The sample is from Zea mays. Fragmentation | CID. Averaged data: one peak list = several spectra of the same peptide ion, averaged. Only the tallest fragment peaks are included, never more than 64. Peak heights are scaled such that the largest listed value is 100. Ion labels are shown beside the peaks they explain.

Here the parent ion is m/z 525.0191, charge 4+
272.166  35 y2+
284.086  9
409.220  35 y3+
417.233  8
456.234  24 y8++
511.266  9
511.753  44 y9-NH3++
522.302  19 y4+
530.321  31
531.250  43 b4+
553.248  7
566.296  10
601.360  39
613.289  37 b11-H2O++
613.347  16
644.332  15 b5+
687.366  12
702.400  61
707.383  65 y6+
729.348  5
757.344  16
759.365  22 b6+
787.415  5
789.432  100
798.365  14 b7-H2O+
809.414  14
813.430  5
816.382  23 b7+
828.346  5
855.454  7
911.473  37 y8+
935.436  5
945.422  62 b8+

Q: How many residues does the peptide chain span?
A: 18 residues.

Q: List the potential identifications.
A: KEC[Carbamidomethyl]LIDGELQGFGQLHPR, very high

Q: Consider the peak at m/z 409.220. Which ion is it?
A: m/z 409.220 is y3+: the last 3 residues (HPR), charge 1+.

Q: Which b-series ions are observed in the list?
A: b4, b5, b6, b7 and b8.

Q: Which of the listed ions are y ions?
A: y2, y3, y4, y6 and y8.